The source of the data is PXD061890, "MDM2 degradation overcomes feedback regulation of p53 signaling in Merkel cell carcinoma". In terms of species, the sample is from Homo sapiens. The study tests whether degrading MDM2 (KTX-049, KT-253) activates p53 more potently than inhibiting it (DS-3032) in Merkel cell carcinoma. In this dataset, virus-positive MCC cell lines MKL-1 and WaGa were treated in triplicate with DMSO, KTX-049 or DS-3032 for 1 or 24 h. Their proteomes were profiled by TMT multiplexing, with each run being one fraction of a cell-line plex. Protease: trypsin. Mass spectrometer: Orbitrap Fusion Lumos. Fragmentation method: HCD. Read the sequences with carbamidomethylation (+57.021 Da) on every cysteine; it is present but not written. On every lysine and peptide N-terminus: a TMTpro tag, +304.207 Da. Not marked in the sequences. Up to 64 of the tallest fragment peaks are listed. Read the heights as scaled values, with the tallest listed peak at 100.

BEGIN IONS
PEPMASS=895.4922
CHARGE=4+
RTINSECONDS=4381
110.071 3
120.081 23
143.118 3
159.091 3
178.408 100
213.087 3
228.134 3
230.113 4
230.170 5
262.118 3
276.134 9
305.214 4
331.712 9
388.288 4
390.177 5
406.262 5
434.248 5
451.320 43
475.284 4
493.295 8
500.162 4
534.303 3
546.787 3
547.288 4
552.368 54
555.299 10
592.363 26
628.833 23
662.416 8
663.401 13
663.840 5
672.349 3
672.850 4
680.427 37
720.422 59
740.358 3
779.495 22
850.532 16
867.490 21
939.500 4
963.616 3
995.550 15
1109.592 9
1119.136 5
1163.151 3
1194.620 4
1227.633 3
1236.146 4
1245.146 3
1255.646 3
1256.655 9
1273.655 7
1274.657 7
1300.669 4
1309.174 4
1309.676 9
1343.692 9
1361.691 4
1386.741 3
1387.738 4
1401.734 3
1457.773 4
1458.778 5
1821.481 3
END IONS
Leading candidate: TSVQFQNFSPTVVHPGDLQTQLAVQTK (prob. 0.99)
Calculated mass: 3577.9390 Da
Error: +0.2 ppm
Share of listed intensity explained: 61%
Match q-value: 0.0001
Source protein: AP-2 complex subunit alpha-1 (AP2A1, O95782)
Residues: 784-810
Organism: Homo sapiens
Neutral mass: 3577.940 Da
Order not fixed by the main ion series: P10-Q21
Matched peaks: immonium H = 110.071, immonium F = 120.081, VQ internal = 228.134, QT internal = 230.113, NF internal = 262.118, QF internal = 276.134, intact tag = 305.214, y3-H2O 2+ = 331.712, FQN internal = 390.177, b1 = 406.262, y1 = 451.320, b2-H2O = 475.284, b2 = 493.295, PTVVH internal = 534.303, y2 = 552.368, b3 = 592.363, y3-H2O = 662.416, y3-NH3 = 663.401, y3 = 680.427, b4 = 720.422, y4 = 779.495, y5 = 850.532, b5 = 867.490, y6 = 963.616, b6 = 995.550, b7 = 1109.592, b8 = 1256.655, b9 = 1343.692